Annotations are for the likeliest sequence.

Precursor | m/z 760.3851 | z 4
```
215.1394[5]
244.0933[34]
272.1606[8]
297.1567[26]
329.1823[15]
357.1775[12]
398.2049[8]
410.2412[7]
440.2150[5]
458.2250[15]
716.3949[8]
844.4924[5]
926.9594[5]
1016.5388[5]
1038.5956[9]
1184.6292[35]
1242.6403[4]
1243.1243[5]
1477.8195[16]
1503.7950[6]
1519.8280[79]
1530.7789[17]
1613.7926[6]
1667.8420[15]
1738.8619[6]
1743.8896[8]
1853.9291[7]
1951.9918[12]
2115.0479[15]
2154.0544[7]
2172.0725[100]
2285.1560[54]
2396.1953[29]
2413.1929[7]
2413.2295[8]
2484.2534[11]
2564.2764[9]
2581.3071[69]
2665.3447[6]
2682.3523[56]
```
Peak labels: 716.3949: y7, 844.4924: y8 +K, 1016.5388: y10 +GD, 1184.6292: y12 +PA, 1530.7789: y16, 1667.8420: y17 +H, 1738.8619: y18 +A, 926.9594: y19^2 +N, 1951.9918: y20 +V, 2115.0479: y21 +Y, 2172.0725: y22 +G, 2285.1560: y23 +I, 2484.2534: y25 +AQ, 1242.6403: y25^2, 2581.3071: y26 +P, 2682.3523: y27 +T, 244.0933: b3 +DAG, 357.1775: b4 +I, 458.2250: b5 +T, 2154.0544: y22-18, 2396.1953: y24-17, 2564.2764: y26-17, 2665.3447: y27-17, 440.2150: b5-18, 329.1823: a4, 215.1394: int. IT, 272.1606: int. GIT, 297.1567: int. PAQ, 398.2049: int. TPAQ, 410.2412: int. PAQI
Match: DAGITPAQIGYVNAHGTSTPAGDKAEAQAVK
Confidence: 0.99
Also possible: none in contention
Modified residues: none | Formula: C130H208N38O46 | Theoretical neutral mass: 3037.5105 Da | Precursor mass error: +0.3 ppm | Share of listed intensity explained: 80% | Cleavages seen: 16 of 30 | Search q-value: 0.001

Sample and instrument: Derived from Enterobacter cloacae. Cells treated overnight with probe plus NV716 were bead-lysed, clicked to desthiobiotin-PEG3-azide and enriched on streptavidin. Proteins ran briefly into a NuPAGE gel and were trypsin digested. LC-MS/MS ran on a Q Exactive Plus with HCD, label-free quantification. Experimental condition: strain: ATCC 23355; material: cell lysate; extract: streptavidin enrichment of click-labelled proteins. The proteins were cleaved with trypsin. Instrument: Q Exactive Plus. Where isotope peaks gave a fragment's charge, it was converted to its singly charged m/z.